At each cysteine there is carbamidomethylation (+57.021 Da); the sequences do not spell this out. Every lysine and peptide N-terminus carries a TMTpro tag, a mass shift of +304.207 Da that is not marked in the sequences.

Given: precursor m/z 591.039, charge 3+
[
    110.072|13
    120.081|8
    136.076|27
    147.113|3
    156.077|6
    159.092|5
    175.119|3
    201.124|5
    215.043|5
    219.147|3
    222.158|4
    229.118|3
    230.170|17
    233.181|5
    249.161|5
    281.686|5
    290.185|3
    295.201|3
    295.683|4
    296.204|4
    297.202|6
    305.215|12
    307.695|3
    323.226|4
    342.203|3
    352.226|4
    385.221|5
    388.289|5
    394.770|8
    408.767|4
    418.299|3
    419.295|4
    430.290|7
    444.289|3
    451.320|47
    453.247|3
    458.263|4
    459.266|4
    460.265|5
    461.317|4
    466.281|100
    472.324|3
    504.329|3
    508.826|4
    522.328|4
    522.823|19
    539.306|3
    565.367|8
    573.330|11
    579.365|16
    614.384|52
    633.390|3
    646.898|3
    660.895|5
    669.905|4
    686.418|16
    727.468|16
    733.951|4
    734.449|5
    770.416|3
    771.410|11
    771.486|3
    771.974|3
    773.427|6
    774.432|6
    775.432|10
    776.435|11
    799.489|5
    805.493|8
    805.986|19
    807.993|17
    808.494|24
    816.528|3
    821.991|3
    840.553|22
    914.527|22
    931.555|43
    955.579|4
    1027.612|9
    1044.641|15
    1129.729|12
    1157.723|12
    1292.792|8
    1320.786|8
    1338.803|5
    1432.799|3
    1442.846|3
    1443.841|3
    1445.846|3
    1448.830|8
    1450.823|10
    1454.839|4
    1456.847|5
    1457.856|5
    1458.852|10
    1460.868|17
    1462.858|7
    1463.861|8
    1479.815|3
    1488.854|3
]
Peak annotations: 451.320 (y1) | 614.384 (y2) | 307.695 (y2^2+) | 727.468 (y3) | 840.553 (y4) | 955.579 (y5) | 461.317 (b1) | 295.683 (b2^2+) | 352.226 (b3^2+) | 816.528 (b4) | 408.767 (b4^2+) | 931.555 (b5) | 466.281 (b5^2+) | 1044.641 (b6) | 522.823 (b6^2+) | 1157.723 (b7) | 579.365 (b7^2+) | 1320.786 (b8) | 660.895 (b8^2+) | 646.898 (y8-18^2+) | 573.330 (b2-17) | 686.418 (b3-17) | 914.527 (b5-17) | 1027.612 (b6-17) | 1129.729 (a7) | 1292.792 (a8) | 201.124 (internal LD-28) | 229.118 (internal LD) | 342.203 (internal LLD) | 136.076 (imm(Y)) | 305.215 (intact tag)
Sequence: RELLDLLYK, probability 99%
Elemental formula: C70[13C]14H141N15[15N]4O21; Intensity explained: 55%; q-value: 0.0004; Source protein: Adenosine deaminase (ADA, P00813); Species: Homo sapiens

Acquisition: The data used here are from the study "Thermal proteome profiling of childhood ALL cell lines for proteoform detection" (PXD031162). The sample analysed here came from Homo sapiens. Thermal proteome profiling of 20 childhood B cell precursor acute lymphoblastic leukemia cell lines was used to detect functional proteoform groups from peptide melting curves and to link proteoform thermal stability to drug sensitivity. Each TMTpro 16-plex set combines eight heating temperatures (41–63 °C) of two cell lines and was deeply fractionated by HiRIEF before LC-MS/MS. The sample: material: cells; health: childhood B cell precursor acute lymphoblastic leukemia; extract: soluble protein after heat treatment; fraction: 55. Protein digestion was performed with trypsin. Data were collected with HCD fragmentation on Q Exactive HF.